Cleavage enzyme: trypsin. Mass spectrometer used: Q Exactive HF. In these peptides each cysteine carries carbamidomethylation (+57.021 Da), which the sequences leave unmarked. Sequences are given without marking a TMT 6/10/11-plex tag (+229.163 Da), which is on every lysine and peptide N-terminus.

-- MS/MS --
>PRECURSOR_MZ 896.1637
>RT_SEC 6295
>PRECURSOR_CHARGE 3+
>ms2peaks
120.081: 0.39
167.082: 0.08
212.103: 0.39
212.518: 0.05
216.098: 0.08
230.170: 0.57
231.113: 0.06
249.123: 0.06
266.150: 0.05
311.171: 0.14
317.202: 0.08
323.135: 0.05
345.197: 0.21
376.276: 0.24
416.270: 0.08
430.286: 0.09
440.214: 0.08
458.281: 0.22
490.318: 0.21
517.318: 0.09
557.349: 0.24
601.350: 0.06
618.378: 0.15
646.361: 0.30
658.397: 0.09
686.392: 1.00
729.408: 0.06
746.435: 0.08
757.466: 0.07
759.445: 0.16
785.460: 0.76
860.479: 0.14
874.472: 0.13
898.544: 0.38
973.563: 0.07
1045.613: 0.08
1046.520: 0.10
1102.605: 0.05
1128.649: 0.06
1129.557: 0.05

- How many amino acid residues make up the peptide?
  Length: 19 residues.

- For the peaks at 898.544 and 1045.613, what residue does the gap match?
  The match is phenylalanine (F): gap 147.069, residue mass 147.068.

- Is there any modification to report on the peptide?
  None to report.

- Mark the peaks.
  [(376.276, "y1"), (490.318, "y2"), (618.378, "y3"), (746.435, "y4"), (860.479, "y5"), (973.563, "y6"), (1102.605, "y7"), (345.197, "b1"), (458.281, "b2"), (557.349, "b3"), (686.392, "b4"), (785.460, "b5"), (898.544, "b6"), (1045.613, "b7"), (729.408, "y4-NH3"), (1128.649, "b8-H2O"), (317.202, "a1"), (430.286, "a2"), (658.397, "a4"), (757.466, "a5"), (212.103, "int PN"), (231.113, "int FT-H2O"), (249.123, "int FT"), (311.171, "int PNV"), (440.214, "int PNVE"), (120.081, "imm(F)"), (230.170, "cleaved tag")]

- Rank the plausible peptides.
  DIVEVLFTQPNVELNQQNK
Certainty: high

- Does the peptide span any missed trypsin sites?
  Zero missed sites.